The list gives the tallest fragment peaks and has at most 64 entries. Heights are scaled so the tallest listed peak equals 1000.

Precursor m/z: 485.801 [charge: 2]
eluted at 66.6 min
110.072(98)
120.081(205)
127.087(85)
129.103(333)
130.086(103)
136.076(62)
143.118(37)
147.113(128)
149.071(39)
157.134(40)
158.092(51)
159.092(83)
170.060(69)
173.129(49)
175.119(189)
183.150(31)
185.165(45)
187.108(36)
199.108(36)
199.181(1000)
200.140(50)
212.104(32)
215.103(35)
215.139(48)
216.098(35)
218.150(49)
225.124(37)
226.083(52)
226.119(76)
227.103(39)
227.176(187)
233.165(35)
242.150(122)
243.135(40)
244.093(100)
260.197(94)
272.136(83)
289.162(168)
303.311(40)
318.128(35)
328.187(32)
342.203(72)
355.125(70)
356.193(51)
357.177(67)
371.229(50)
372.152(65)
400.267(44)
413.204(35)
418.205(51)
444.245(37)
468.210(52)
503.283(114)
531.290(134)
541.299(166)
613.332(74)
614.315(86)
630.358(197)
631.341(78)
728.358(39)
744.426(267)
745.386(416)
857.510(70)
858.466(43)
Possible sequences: {"LLLQNELK": "99%"}
Mods: none; Bond coverage: 6 of 7; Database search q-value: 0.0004; Source protein: Rho-associated protein kinase 1 (Rock1, P70335); Precursor neutral mass: 969.587 Da; Stretches of unproven order: N5-E6
Assignments:
- 129.103: y1-H2O
- 130.086: y1-NH3
- 147.113: y1
- 199.181: a2
- 227.176: b2
- 260.197: y2
- 356.193: int LQN
- 357.177: int NEL
- 371.229: y3-H2O
- 372.152: int QNE
- 503.283: y4
- 613.332: y5-H2O
- 614.315: y5-NH3
- 631.341: y5
- 744.426: y6
- 857.510: y7
Likely interfering peptide: LIDVLENR [z=2] - y1 175.119, y2 289.162, b3 342.203, y3 418.205, y4 531.290, y5 630.358, y6 745.386, y7 858.466

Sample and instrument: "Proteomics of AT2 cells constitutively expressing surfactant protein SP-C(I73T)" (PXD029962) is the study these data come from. Species sampled: Mus musculus. Proteomic comparison of isolated lung alveolar type 2 cells from postnatal day 21 mice. Mice carry the surfactant protein C I73T knock-in mutation, with or without AT2-specific Emc3 deletion, and are compared with controls. The aim is to see how Emc3 loss changes the proteome altered by the mutation. Recorded for this sample: strain: C57BL/6J; material: isolated lung alveolar type 2 cells; genotype: Sftpc I73T knock-in with Emc3 deletion in AT2 cells (I73T/CreERT;Emc3 flox/flox). The protease used was trypsin. Setup: Q Exactive HF, HCD.